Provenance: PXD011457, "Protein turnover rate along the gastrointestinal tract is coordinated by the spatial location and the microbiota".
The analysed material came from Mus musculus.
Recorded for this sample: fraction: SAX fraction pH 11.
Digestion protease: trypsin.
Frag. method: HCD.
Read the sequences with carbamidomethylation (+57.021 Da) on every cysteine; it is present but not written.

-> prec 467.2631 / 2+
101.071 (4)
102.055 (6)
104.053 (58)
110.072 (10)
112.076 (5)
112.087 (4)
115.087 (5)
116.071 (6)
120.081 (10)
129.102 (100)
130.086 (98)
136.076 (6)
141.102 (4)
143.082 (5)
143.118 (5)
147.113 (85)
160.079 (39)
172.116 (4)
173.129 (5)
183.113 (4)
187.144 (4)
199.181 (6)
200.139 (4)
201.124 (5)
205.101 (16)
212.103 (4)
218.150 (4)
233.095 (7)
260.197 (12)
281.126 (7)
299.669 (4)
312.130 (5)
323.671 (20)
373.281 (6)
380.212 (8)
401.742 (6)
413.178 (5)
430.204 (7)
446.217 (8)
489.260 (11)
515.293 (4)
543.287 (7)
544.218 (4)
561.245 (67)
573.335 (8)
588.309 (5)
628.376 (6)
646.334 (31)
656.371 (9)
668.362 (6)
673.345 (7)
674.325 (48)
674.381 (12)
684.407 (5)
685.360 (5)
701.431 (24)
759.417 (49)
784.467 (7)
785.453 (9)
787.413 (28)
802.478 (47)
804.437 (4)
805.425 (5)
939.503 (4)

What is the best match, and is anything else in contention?
MTGRDLLK
Confidence in the match: 99%

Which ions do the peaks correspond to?
  104.053 immonium M
  112.087 immonium R-NH3
  129.102 y1-H2O
  130.086 y1-NH3
  147.113 y1
  205.101 a2
  233.095 b2
  260.197 y2
  281.126 b5^2+
  373.281 y3
  401.742 y7^2+
  430.204 internal TGRD
  446.217 b4
  544.218 b5-NH3
  561.245 b5
  646.334 a6
  674.325 b6
  684.407 y6-NH3
  701.431 y6
  759.417 a7
  784.467 y7-H2O
  785.453 y7-NH3
  787.413 b7
  802.478 y7

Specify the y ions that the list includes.
y1, y2, y3, y6 and y7.